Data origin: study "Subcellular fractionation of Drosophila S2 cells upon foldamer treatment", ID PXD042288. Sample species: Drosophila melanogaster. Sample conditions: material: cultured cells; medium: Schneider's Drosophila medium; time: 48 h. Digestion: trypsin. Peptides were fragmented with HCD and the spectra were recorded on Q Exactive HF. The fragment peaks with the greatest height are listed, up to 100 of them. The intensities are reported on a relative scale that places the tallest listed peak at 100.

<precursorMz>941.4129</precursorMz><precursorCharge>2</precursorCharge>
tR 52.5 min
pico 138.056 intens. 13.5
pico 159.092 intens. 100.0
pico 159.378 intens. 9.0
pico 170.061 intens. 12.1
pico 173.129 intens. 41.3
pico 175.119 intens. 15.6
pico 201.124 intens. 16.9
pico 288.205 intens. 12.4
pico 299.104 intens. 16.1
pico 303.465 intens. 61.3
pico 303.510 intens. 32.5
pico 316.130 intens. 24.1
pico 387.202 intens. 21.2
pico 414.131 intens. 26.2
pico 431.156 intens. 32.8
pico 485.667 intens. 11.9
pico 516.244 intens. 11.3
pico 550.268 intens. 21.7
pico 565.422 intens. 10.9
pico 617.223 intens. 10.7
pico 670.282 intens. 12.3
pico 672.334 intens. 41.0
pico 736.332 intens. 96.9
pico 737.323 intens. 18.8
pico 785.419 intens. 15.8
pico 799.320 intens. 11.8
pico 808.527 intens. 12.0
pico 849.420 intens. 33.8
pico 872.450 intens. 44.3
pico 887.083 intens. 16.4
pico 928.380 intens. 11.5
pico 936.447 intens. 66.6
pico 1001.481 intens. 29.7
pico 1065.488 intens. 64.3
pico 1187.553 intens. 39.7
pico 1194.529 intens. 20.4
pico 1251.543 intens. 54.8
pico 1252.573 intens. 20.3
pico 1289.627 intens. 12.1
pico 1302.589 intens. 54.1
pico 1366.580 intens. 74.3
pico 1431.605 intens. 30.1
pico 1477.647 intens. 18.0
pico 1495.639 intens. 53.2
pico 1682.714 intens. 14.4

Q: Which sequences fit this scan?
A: SIWEDGEESLGEEVM(ox)R
Match confidence: 0.99

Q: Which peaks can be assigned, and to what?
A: imm. W 159.092, a2 173.129, y1 175.119, b2 201.124, WE internal 316.130, b3 387.202, WED internal 431.156, b4 516.244, y4 550.268, b6-H2O 670.282, y6-CH4SO 672.334, y6 736.332, y7-CH4SO 785.419, b7-H2O 799.320, y7 849.420, y8-CH4SO 872.450, b8-H2O 928.380, y8 936.447, y9 1065.488, y11-CH4SO 1187.553, y10 1194.529, y11 1251.543, y12-CH4SO 1302.589, y12 1366.580, y13 1495.639

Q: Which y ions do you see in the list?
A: y1, y4, y6, y7, y8, y9, y10, y11, y12 and y13.

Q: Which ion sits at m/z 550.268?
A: The annotation at m/z 550.268 is y4, which stands for the last 4 residues (EVMR), charge 1+.